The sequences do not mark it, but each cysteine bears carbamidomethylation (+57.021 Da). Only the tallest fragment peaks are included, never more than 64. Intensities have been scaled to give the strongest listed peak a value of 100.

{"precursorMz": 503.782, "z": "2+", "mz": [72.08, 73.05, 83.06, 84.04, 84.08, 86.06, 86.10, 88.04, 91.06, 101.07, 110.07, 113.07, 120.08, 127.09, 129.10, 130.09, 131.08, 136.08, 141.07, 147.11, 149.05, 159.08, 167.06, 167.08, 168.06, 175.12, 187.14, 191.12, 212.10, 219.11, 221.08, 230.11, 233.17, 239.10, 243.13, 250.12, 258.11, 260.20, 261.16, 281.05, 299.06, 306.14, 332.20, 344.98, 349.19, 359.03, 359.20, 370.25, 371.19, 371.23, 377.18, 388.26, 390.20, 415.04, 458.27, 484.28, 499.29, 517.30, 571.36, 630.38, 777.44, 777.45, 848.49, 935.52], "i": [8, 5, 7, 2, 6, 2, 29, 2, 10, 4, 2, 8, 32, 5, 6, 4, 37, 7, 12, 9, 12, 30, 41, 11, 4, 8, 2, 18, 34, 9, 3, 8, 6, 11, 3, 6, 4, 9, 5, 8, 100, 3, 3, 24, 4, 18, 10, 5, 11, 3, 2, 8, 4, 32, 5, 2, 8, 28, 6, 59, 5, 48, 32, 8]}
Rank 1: ASAFLEQLK
Confidence: confident, 99%
Mods: none | Theoretical neutral mass: 1005.5495 Da | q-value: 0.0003 | Protein match: mannose-1-phosphate guanylyltransferase (HWQ14_12995, A0A7H8UFG3) | Protein positions: 200-208 | Species: Enterobacter cloacae | Observed mass: 1005.549 Da | Order taken from the database: none
Fragment assignments: 630.38 (y5), 777.45 (y6), 131.08 (a2), 212.10 (b3-H2O), 848.49 (y7), 120.08 (imm F), 159.08 (b2), 86.10 (imm L/I), 517.30 (y4), 191.12 (int. AF-CO), 141.07 (b2-H2O), 371.19 (int. LEQ), 147.11 (y1), 260.20 (y2), 219.11 (int. AF), 388.26 (y3), 499.29 (y4-H2O), 935.52 (y8), 230.11 (b3), 233.17 (int. FL-CO), 129.10 (y1-H2O), 84.08 (imm K-NH3), 370.25 (y3-H2O), 261.16 (int. FL), 349.19 (a4), 130.09 (y1-NH3), 390.20 (int. FLE), 101.07 (imm Q), 258.11 (int. EQ), 306.14 (int. SAF), 371.23 (y3-NH3), 243.13 (int. LE), 332.20 (int. AFL), 484.28 (int. LEQL), 84.04 (imm E-H2O), 377.18 (b4)

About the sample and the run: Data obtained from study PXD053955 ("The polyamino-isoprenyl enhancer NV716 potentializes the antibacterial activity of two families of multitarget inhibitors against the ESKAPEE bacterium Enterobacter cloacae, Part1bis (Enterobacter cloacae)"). This sample is of Enterobacter cloacae origin. Conditions of this sample: strain: ATCC 23355; material: cell lysate; extract: streptavidin enrichment of click-labelled proteins. Proteins were proteolysed with trypsin. Instrument of acquisition: Q Exactive Plus. Processing: isotope clusters collapsed and converted to charge 1; other peaks left as measured.